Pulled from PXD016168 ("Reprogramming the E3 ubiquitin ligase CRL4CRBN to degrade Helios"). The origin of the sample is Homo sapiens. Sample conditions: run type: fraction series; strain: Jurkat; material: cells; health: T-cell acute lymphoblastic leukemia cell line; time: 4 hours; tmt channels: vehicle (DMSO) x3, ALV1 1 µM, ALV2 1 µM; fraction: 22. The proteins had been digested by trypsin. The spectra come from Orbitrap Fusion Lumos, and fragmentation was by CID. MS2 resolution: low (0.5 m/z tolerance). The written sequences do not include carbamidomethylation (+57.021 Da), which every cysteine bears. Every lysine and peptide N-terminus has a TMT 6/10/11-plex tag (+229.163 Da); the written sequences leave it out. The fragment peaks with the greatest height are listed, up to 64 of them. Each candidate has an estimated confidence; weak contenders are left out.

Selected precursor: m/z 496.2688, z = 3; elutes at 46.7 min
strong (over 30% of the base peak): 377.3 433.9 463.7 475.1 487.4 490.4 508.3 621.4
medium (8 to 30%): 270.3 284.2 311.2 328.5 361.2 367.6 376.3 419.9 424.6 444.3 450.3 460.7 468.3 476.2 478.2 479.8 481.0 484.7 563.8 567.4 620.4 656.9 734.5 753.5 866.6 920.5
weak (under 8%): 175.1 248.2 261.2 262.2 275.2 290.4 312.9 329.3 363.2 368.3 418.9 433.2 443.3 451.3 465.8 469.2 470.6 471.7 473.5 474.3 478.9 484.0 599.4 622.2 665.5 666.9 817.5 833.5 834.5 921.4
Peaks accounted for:
y1 +R 175.1
y3 +AD 361.2
y4 +M(+15.99) 508.3
y5 +L 621.4
y5^2 311.2
y6 +L 734.5
y8 +GE 920.5
y8^2 460.7
b2 +HT 468.3
b3 +V 567.4
b3^2 284.2
b4^2 +G 312.9
b5 +E 753.5
b5^2 377.3
b6 +L 866.6
b6^2 433.9
b8^2 +LM(+15.99) 563.8
b9^2 +A 599.4
b10^2 +D 656.9
b2-H2O 450.3
y5 13C 622.2
y8 13C 921.4
Best match: HTVGELLM(+15.99)ADR
Certainty: 99%
Mods: oxidation on M8 | Monoisotopic mass: 1485.7813 Da | Precursor mass error: +2.2 ppm | Bond coverage: 9 of 10 | Observed mass: 1485.785 Da